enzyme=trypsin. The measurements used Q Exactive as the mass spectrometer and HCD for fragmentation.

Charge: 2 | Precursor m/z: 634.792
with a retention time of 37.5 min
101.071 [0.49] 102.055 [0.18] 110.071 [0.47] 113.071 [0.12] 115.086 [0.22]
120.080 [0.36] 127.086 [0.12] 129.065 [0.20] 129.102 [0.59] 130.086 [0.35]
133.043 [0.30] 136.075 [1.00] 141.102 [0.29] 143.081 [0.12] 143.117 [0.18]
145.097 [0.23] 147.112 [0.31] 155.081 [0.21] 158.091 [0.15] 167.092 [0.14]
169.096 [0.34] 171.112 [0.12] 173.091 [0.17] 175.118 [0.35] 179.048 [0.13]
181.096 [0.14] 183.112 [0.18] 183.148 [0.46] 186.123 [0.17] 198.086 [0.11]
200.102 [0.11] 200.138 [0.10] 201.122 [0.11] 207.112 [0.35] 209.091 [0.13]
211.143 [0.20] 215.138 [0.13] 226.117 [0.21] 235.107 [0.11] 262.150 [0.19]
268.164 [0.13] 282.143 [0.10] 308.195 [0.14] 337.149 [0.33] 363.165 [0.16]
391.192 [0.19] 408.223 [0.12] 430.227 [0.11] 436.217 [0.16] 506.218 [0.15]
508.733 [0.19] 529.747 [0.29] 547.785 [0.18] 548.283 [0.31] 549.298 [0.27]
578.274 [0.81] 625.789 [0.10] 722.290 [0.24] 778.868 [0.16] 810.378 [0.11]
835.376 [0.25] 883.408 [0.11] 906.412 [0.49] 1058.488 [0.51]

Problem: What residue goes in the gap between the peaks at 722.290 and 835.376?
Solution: Subtraction gives 113.086, which matches the residue mass of leucine or isoleucine (L/I) (113.084).

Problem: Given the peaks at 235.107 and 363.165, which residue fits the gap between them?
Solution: Delta = 128.058; match: glutamine (Q) (residue mass 128.059).

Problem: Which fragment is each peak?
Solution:
- 175.118: y1
- 262.150: y2
- 391.192: y3
- 506.218: y4
- 722.290: y6
- 835.376: y7
- 906.412: y8
- 235.107: b2
- 363.165: b3
- 158.091: y1-NH3
- 508.733: y9-H2O^2+
- 207.112: a2
- 625.789: prec-H2O^2+
- 101.071: imm. Q
- 102.055: imm. E
- 136.075: imm. Y

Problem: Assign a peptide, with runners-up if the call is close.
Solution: AYQALTDDESR - 99%

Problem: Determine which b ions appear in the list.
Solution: b2 and b3.

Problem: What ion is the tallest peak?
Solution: m/z 136.075 corresponds to imm. Y, i.e. the immonium ion of tyrosine.

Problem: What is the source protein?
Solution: BMA-DNJ-29 (bma-dnj-29, A0A1U7F4E3), residues 148 to 158.